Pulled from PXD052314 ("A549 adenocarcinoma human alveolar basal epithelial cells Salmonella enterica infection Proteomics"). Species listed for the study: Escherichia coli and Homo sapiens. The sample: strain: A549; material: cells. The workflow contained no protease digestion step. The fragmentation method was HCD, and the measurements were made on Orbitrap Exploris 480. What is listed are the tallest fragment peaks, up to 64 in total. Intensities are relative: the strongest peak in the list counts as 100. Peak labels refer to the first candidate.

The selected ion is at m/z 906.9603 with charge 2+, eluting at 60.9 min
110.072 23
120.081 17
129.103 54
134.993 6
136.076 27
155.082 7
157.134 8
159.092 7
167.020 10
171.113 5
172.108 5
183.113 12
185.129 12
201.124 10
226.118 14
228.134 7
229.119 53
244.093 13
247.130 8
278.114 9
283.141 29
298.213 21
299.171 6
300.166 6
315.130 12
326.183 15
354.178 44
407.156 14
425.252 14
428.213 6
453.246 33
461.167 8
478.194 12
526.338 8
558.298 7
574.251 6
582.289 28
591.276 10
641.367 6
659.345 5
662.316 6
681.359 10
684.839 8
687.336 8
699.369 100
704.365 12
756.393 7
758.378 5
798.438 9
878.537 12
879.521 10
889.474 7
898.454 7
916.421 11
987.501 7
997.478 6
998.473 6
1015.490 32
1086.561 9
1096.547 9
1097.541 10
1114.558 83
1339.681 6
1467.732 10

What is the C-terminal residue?
V = valine.

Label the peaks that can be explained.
[(247.130, "y(2)"), (699.369, "y(8)"), (798.438, "y(9)"), (526.338, "b(5)"), (641.367, "b(6)"), (756.393, "b(7)"), (916.421, "b(9)"), (1015.490, "b(10)"), (1114.558, "b(11)"), (1339.681, "b(14)"), (1467.732, "b(16)"), (229.119, "y(2)-H2O"), (681.359, "y(8)-H2O"), (997.478, "b(10)-H2O"), (998.473, "b(10)-NH3"), (1096.547, "b(11)-H2O"), (1097.541, "b(11)-NH3"), (987.501, "a(10)"), (1086.561, "a(11)"), (898.454, "precursor-NH3++"), (226.118, "int. PGA"), (228.134, "int. GAV"), (283.141, "int. PGAG"), (299.171, "int. NAI"), (354.178, "int. PGAGA"), (453.246, "int. PGAGAV")]

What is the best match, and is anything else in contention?
VKNAIDDGCVVPGAGAVEV
Match confidence: confident